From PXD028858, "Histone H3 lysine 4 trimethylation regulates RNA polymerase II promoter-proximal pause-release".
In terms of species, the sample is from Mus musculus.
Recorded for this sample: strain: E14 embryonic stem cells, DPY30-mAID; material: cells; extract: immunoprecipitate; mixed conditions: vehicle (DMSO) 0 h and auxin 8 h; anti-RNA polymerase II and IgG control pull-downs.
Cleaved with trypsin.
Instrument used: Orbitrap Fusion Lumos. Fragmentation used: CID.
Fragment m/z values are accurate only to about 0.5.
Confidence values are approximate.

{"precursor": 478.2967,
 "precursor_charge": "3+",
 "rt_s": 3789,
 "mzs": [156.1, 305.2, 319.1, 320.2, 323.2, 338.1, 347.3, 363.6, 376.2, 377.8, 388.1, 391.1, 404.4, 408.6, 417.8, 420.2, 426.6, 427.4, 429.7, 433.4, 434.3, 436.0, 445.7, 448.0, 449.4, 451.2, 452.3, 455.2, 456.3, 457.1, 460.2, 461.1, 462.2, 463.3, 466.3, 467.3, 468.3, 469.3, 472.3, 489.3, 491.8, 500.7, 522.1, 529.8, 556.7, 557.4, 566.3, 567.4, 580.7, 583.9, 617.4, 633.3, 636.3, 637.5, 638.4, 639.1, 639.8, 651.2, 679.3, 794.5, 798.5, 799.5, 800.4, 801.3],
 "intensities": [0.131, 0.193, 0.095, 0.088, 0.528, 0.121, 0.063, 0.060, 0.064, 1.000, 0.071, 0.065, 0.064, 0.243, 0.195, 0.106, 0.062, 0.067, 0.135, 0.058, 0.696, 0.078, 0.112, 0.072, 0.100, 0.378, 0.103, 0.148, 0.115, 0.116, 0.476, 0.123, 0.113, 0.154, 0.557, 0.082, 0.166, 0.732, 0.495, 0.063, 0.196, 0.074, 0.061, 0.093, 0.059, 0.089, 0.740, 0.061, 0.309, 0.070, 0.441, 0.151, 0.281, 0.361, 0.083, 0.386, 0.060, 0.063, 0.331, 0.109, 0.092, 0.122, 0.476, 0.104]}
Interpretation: (tmtpro)-AIQHLDK(tmtpro) (confidence 0.99)
Chemical formula: C52[13C]14H111N13[15N]4O17 | Calculated mass: 1431.8695 Da | Bonds covered: 6 of 6 | From protein: T-complex protein 1 subunit epsilon (Cct5, P80316) | Location: 144-150 | Taxon: Mus musculus | Peptide ends: one end was not made by the enzyme | Order not shown by the fragments: none
Fragment assignments: b4++ (377.8), y2 (566.3), b5++ (434.3), p-H2O+++ (472.3), b3 (617.4), y1 (451.2), y3 (679.3), y4++ (408.6), b6++ (491.8), y1 isotope (452.3), b1 (376.2), b2 (489.3), y2 isotope (567.4)